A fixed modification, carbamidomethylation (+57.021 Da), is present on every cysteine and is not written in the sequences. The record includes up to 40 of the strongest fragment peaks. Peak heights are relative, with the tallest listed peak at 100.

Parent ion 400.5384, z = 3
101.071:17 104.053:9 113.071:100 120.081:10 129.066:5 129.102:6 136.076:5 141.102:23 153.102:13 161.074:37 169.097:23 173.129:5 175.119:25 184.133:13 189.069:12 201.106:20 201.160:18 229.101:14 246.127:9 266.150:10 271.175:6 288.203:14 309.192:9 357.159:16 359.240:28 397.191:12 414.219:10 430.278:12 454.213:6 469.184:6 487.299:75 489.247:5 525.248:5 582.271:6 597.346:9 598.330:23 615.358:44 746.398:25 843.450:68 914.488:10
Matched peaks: 101.071 = immonium Q, 104.053 = immonium M, 129.066 = int(GA), 141.102 = int(PA-28), 161.074 = a2, 169.097 = int(PA), 175.119 = y1, 189.069 = b2, 201.106 = int(MP-28), 229.101 = int(MP), 266.150 = int(PAP), 271.175 = y2-17, 288.203 = y2, 357.159 = b4, 359.240 = y3, 397.191 = int(MPAP), 430.278 = y4, 454.213 = b5, 487.299 = y5, 525.248 = int(PAPMQ), 582.271 = int(PAPMQG), 598.330 = y6-17, 615.358 = y6, 746.398 = y7, 843.450 = y8, 914.488 = y9
Leading candidate: GMPAPMQGAALR 99%
Modified residues: none
Explained intensity: 71%
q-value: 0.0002
From protein: Sodium stibogluconate resistance protein (Tb07.27E10.660, Q57ZF5)
Residues: 351-362
Observed mass: 1198.593 Da

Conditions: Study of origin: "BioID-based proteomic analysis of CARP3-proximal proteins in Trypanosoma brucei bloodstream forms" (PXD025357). Derived from Trypanosoma brucei. Experimental condition: material: cells; time: bloodstream form. Digest: trypsin. Spectra were acquired on Q Exactive. Note that fragments of known charge are reported as if singly charged.